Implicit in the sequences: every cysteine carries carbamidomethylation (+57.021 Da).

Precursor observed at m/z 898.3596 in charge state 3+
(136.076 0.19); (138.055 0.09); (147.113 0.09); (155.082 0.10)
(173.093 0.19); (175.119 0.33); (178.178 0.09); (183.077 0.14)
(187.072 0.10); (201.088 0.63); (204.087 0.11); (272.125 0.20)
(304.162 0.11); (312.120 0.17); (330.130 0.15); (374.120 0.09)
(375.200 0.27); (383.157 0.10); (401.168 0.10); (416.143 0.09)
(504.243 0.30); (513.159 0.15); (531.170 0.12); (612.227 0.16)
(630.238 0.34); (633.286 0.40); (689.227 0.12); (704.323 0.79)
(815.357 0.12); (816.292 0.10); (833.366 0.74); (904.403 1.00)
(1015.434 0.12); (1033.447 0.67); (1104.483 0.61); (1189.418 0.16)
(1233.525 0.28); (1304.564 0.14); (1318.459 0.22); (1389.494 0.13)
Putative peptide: GGGEDDVGEEDEEAAEAEAEAEEAER
Chance of being right: 99%
Elemental formula: C104H157N29O55 | Share of listed intensity explained: 88% | Source protein: Neurosecretory protein VGF (Vgf, Q0VGU4) | Residues: 375-400 | Species: Mus musculus
Fragment matches:
173.093  int EA-CO
175.119  y1+
183.077  int EA-H2O
187.072  int GE
201.088  int EA
272.125  int DVG
304.162  y2+
330.130  int DDV
374.120  int EED
375.200  y3+
401.168  int DVGE
416.143  b5+
504.243  y4+
513.159  b6-H2O+
531.170  b6+
612.227  b7-H2O+
630.238  b7+
633.286  y5+
704.323  y6+
815.357  y7-H2O+
833.366  y7+
904.403  y8+
1015.434  y9-H2O+
1033.447  y9+
1104.483  y10+
1189.418  b12+
1233.525  y11+
1304.564  y12+
1318.459  b13+
1389.494  b14+

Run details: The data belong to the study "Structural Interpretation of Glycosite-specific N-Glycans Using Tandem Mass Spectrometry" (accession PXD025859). Recorded for this sample: organism: Mus musculus; material: brain; treatment: untreated; extract: MAX glycopeptide enrichment. Protease: trypsin. Precursors were fragmented using HCD; instrument: Orbitrap Fusion Lumos.